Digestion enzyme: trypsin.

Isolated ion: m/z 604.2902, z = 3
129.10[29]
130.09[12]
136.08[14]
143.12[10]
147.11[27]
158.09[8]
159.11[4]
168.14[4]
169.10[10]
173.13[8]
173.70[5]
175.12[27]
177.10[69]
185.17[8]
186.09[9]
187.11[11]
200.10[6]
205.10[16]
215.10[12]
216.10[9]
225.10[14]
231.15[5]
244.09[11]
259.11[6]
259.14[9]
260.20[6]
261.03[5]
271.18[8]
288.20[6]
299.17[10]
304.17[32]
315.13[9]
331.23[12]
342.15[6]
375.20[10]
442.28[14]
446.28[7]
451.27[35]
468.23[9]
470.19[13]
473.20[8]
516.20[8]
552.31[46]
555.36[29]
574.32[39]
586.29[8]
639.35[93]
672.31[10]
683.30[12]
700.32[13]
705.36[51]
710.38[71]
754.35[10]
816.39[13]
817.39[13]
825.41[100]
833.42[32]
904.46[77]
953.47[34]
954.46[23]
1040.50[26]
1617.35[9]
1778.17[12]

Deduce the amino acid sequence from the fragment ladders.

In neutral form, the 3+ precursor at m/z 604.2902 has a mass of 1809.849 Da.

y fragments, read from the C-terminus, starting with one water and one proton (19.018):
y1 175.12: +156.10 = R
y2 288.20: +113.08 = L/I
y3 451.27: +163.07 = Y
y4 552.31: +101.04 = T
y5 639.35: +87.04 = S
y6 710.38: +71.03 = A
y7 825.41: +115.03 = D
y8 953.47: +128.06 = Q
y9 1040.50: +87.03 = S
Between the last y ion and the whole peptide (MH+): 770.36 = residues left unassigned

b series, N-terminal end first, starting from the mass of a proton (1.007):
b2 215.10: +214.09 = a gap, perhaps D + V
b(n) 473.20: +258.10 = a mass that would fit E + E
b(n) 586.29: +113.09 = L/I
b(n) 700.32: +114.03 = N

Given the precursor mass, the b ion at 700.32 and the y ion at 1040.50 break bonds that are 71.04 apart: A

The steps fix [gap 214.09][gap 258.10]LNASQDASTYLR, where a mass stands for residues that they leave open. Each L may be isoleucine.

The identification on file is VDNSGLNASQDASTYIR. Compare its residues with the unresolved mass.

214.09 Da is VD, whose residues add up to 214.095.
258.10 Da is NSG, whose residues add up to 258.096.
Total: 1809.849 Da calculated, 1809.849 Da from the precursor.

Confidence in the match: 99%
Identified fragments:
- Y immonium, 136.08
- y1-NH3, 158.09
- y1, 175.12
- internal NA, 186.09
- a2, 187.11
- b2, 215.10
- internal SQ, 216.10
- internal QD, 244.09
- internal NSG, 259.11
- y2-NH3, 271.18
- y2, 288.20
- internal LNA, 299.17
- internal QDA, 315.13
- y3, 451.27
- y8-H2O++, 468.23
- b5, 473.20
- y4, 552.31
- b6, 586.29
- y5, 639.35
- b7-NH3, 683.30
- b7, 700.32
- y6, 710.38
- b8-NH3, 754.35
- y7, 825.41
- y8, 953.47
- y9, 1040.50